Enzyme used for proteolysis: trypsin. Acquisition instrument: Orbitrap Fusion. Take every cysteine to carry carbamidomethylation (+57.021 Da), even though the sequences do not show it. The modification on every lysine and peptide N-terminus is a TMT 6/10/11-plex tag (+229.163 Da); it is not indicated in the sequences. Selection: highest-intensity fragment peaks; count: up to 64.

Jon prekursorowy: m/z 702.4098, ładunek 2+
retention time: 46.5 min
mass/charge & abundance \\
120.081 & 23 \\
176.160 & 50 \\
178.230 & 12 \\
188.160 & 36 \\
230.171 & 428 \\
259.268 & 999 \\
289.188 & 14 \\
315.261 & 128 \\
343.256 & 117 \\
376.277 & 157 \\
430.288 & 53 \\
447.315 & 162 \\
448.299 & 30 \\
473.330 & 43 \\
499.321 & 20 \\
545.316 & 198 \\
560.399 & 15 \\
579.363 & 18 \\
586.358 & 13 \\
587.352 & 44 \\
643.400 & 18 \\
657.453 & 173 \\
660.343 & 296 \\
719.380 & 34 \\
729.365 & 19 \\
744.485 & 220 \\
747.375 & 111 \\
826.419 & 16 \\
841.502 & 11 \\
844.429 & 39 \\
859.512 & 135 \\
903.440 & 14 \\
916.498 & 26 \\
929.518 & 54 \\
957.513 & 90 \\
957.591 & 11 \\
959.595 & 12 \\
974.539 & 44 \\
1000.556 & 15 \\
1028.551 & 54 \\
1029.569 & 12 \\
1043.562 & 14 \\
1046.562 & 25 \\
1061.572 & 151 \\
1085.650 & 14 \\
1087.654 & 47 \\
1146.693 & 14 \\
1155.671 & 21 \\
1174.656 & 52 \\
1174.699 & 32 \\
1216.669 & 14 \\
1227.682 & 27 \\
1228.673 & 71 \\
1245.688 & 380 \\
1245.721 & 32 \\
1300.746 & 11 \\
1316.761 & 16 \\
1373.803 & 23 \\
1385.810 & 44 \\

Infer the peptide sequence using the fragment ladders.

Precursor (2+) at m/z 702.4098: neutral mass 1402.805 Da.

y ions read from the C-terminal end; the starting point is water plus a proton (19.018):
y1 376.277: +357.259 = K(+229.16)
y2 447.315: +71.038 = A
y3 560.399: +113.084 = L/I
y4 657.453: +97.054 = P
y5 744.485: +87.032 = S
y6 859.512: +115.027 = D
y7 974.539: +115.027 = a gap consistent with D
y8 1061.572: +87.033 = S
What remains between the final y ion and the whole peptide (MH+)? 342.24 = L/I with the terminal +229.16

Reading from the N-terminal end, the b series starts at a proton (1.007):
b1 343.256: +342.249 = L/I with the terminal +229.16
b2 430.288: +87.032 = S
b3 545.316: +115.028 = a gap consistent with D
b4 660.343: +115.027 = D
b5 747.375: +87.032 = S
b6 844.429: +97.054 = P
b7 957.513: +113.084 = L/I
b8 1028.551: +71.038 = A
How far from the last b ion to MH+ minus water? 357.25 = K(+229.16)

So far the sequence reads LS{115.028}DSPLAK, with masses in place of the unread parts. L stands for leucine or isoleucine, which have the same mass.

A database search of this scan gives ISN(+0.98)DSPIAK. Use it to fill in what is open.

The gap of 115.028 is N(+0.98), calculated 115.027.
Peptide mass: 1402.807 Da (calculated).

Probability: 99%
What each peak is: 230.171 tag ion | 315.261 a1 | 343.256 b1 | 376.277 y1 | 430.288 b2 | 447.315 y2 | 545.316 b3 | 560.399 y3 | 657.453 y4 | 660.343 b4 | 719.380 a5 | 729.365 b5-H2O | 744.485 y5 | 747.375 b5 | 826.419 b6-H2O | 841.502 y6-H2O | 844.429 b6 | 859.512 y6 | 929.518 a7 | 957.513 b7 | 974.539 y7 | 1000.556 a8 | 1028.551 b8 | 1043.562 y8-H2O | 1061.572 y8